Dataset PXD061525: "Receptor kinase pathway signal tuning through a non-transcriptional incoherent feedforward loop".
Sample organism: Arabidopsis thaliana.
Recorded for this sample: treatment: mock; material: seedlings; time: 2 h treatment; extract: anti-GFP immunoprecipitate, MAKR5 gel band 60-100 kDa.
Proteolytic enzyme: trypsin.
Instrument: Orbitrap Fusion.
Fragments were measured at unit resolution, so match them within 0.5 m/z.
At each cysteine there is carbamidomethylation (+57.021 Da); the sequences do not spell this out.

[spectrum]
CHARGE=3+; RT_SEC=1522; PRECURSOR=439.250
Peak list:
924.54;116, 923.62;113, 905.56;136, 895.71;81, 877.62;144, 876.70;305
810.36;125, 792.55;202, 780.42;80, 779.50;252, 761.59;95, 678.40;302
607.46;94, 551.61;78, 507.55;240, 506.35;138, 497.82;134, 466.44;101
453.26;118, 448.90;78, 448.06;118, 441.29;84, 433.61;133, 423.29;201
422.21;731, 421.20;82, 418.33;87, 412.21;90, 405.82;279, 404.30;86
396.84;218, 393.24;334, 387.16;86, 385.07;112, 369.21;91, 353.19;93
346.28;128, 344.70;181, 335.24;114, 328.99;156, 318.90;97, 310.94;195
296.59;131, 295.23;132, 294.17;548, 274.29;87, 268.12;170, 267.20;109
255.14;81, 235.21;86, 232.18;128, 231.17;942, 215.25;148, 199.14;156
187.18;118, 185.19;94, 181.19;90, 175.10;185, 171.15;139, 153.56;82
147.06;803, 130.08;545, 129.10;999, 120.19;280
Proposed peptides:
1. SSKHPTATIVFK 99%
Mods: none
Molecular formula: C60H98N16O17
Backbone bonds with an ion: 10 of 11
Precursor neutral mass: 1314.728 Da
Residues whose order the peaks leave open: none
Peak identities:
F immonium	120.19
y(1)-H2O	129.10
y(1)	147.06
b(2)	175.10
y(2)	294.17
b(7)-H2O 2+	346.28
y(3)	393.24
b(8)-H2O 2+	396.84
b(8) 2+	405.82
a(4)	412.21
b(4)-H2O	422.21
b(4)-H2O isotope	423.29
b(9)-H2O 2+	453.26
y(4)	506.35
y(9) 2+	507.55
y(5)	607.46
y(6)	678.40
y(7)	779.50
y(7) isotope	780.42
b(8)	810.36
y(8)	876.70
y(8) isotope	877.62